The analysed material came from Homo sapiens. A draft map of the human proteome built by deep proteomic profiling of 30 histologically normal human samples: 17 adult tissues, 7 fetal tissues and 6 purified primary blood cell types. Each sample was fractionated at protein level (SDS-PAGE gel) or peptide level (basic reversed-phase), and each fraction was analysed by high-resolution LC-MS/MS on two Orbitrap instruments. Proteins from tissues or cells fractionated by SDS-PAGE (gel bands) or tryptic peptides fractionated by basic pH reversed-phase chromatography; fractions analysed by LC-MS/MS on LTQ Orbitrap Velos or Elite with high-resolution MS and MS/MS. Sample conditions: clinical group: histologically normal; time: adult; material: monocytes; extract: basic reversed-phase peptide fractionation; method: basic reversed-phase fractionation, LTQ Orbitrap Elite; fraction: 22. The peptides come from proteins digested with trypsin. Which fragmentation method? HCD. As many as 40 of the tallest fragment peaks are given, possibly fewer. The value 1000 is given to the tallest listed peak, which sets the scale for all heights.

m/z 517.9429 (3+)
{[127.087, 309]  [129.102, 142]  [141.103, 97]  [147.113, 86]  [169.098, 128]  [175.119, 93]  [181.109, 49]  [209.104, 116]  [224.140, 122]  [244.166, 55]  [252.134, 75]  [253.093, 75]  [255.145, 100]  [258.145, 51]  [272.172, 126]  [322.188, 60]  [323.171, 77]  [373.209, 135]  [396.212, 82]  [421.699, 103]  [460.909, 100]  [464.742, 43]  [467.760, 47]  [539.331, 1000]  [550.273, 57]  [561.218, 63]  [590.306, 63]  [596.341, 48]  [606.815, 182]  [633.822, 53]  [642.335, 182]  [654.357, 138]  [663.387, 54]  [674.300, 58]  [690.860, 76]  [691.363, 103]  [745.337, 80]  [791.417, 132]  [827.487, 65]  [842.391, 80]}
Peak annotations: y1 +R = 175.119; y2 +P = 272.172; y5 +PAV = 539.331; y6 +D = 654.357; y7 +H = 791.417; y7^2+ = 396.212; y8^2+ +H = 464.742; y10^2+ +GN = 550.273; y11^2+ +L = 606.815; y12^2+ +A = 642.335; y13^2+ +P = 690.860; y13^3+ = 460.909; y2-17 = 255.145; y12-17^2+ = 633.822; b2-17 = 252.134; b3-18 = 322.188; b3-17 = 323.171; PA-28 internal = 141.103; PA internal = 169.098; HD internal = 253.093; PALGNH internal = 590.306; y13^2+ isotope = 691.363
Assignment: [+43.0058]-KPALGNHHDPAVPR
ID confidence: high
PTMs: carbamylation on the N-terminus; Mass error: +0.2 ppm; Intensity explained: 65%; Cleavages seen: 10 of 13; Protein match: Amyloid beta A4 precursor protein-binding family B member 1-interacting protein (APBB1IP, Q7Z5R6); Position in protein: 494-507; Taxon: Homo sapiens; Order taken from the database: G5-N6, P10-V12